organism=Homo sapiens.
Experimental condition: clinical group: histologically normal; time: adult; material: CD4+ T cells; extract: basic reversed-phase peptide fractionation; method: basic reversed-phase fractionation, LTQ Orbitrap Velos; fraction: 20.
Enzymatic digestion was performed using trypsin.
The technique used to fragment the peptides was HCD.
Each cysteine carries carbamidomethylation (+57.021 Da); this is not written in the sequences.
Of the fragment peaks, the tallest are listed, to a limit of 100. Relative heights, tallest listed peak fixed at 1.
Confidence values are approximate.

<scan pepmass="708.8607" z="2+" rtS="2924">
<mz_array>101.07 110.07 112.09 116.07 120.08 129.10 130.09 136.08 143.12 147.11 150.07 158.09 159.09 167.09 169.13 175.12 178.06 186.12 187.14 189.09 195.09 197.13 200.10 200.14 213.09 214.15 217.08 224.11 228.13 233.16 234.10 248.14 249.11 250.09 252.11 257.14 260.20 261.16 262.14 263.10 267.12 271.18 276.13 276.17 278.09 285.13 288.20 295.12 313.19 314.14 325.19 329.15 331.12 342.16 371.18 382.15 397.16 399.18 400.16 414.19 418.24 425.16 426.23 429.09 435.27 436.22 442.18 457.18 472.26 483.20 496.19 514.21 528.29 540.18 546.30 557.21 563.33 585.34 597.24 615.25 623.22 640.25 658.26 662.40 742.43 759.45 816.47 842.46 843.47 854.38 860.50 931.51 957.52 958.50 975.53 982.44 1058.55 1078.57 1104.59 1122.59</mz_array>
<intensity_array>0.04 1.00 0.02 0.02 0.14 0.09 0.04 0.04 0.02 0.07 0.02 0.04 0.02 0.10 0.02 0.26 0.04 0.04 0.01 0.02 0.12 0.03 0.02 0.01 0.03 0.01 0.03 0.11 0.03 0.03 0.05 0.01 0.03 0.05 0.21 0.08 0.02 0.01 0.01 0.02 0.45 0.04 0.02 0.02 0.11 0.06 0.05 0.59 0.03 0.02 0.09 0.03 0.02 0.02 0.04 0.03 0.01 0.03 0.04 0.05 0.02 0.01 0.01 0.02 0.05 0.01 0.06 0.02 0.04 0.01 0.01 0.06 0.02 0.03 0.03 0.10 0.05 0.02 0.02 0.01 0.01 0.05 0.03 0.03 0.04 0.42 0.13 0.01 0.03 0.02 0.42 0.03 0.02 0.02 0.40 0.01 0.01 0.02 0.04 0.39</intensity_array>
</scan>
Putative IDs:
1. (carb)-GGHFDTPVQFLR | 99%
Mods: carbamylation on the N-terminus | Precursor mass error: +8.6 ppm | Intensity explained: 77% | Bond coverage: 9 of 11 | Protein's organism: Homo sapiens | Measured neutral mass: 1415.707 Da
Fragment matches:
101.07	Q immonium
110.07	H immonium
112.09	R-17 immonium
120.08	F immonium
158.09	y1-17
167.09	int GH-28
169.13	int PV-28
175.12	y1
189.09	int DT-28
195.09	int GH
197.13	int PV
200.14	int VQ-28
217.08	int DT
228.13	int VQ
233.16	int FL-28
248.14	int QF-28
257.14	int HF-28
261.16	int FL
263.10	int FD
267.12	a3
271.18	y2-17
276.13	int QF
285.13	int HF
288.20	y2
295.12	b3
314.14	int DTP
325.19	int PVQ
342.16	int GHF
400.16	int HFD
414.19	a4
418.24	y3-17
426.23	int TPVQ
435.27	y3
442.18	b4
457.18	int GHFD
472.26	int PVQF
546.30	y4-17
557.21	b5
563.33	y4
585.34	int PVQFL
640.25	b6-18
658.26	b6
662.40	y5
742.43	y6-17
759.45	y6
843.47	y7-17
854.38	b8
860.50	y7
957.52	y8-18
958.50	y8-17
975.53	y8
982.44	b9
1104.59	y9-18
1122.59	y9